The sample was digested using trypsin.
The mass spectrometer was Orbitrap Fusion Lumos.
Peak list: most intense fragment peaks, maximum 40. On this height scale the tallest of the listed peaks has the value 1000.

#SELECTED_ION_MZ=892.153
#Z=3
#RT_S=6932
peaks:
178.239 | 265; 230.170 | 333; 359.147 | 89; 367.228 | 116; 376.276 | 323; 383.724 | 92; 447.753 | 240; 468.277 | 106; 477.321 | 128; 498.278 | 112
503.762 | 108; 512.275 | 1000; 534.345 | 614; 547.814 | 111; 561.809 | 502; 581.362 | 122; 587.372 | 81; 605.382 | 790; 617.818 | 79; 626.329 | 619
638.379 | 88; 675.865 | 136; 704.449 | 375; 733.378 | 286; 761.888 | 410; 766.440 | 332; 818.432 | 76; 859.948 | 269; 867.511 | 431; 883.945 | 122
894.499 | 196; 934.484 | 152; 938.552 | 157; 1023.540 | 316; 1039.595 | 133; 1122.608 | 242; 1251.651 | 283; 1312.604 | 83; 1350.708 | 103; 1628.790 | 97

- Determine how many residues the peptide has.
  Residue count: 21.

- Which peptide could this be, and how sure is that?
  (+229.16)-HTLGQQEVEVDGLTAYVAGTK(+229.16) (prob. 99%)

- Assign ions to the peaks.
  {"230.170": "intact tag", "367.228": "b(1)", "376.276": "y(1)", "383.724": "b(5)^2", "447.753": "b(6)^2", "468.277": "b(2)", "477.321": "y(2)", "503.762": "b(7)-17^2", "512.275": "b(7)^2", "534.345": "y(3)", "561.809": "b(8)^2", "581.362": "b(3)", "587.372": "y(4)-18", "605.382": "y(4)", "617.818": "b(9)-17^2", "626.329": "b(9)^2", "638.379": "b(4)", "675.865": "b(10)^2", "704.449": "y(5)", "733.378": "b(11)^2", "761.888": "b(12)^2", "766.440": "b(5)", "818.432": "b(13)^2", "859.948": "b(14)-18^2", "867.511": "y(6)", "894.499": "b(6)", "938.552": "y(7)", "1023.540": "b(7)", "1039.595": "y(8)", "1122.608": "b(8)", "1251.651": "b(9)", "1350.708": "b(10)"}